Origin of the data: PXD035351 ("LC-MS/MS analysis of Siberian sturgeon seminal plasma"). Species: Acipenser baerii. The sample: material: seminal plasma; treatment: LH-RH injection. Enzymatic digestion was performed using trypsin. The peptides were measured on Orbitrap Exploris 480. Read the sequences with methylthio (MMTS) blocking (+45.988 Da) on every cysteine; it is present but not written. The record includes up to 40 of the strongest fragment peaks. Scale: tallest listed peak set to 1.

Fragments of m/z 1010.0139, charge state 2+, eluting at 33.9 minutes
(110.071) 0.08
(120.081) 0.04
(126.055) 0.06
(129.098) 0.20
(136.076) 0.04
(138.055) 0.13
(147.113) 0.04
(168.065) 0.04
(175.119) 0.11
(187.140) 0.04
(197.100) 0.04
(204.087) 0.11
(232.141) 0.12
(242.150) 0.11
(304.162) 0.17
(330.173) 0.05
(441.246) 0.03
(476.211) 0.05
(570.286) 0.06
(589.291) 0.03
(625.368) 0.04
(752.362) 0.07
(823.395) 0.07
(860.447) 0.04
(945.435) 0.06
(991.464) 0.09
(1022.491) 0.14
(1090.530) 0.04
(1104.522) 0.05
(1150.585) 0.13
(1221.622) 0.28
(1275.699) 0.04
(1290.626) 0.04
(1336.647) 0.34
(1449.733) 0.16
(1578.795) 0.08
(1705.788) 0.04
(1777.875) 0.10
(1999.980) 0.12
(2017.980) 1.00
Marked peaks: 175.119 (y1 +R), 232.141 (y2 +G), 476.211 (y4 +ED), 589.291 (y5 +L), 752.362 (y6 +Y), 823.395 (y7 +A), 1022.491 (y9 +AQ), 1150.585 (y10 +K), 1221.622 (y11 +A), 1336.647 (y12 +N(deam)), 1449.733 (y13 +L), 1777.875 (y16 +AQE), 242.150 (b2 +LQ), 441.246 (b4 +AQ), 570.286 (b5 +E), 136.076 (imm Y)
Candidate peptides:
1. LQAQELN(deam)AKAQAYLEDGR (high, 99%)
Monoisotopic mass: 2018.0069 Da
Explained intensity: 41%
Bonds covered: 13 of 17
Precursor neutral mass: 2018.013 Da
Stretches of unproven order: L1-Q2, A3-Q4, A10-Q11, E15-D16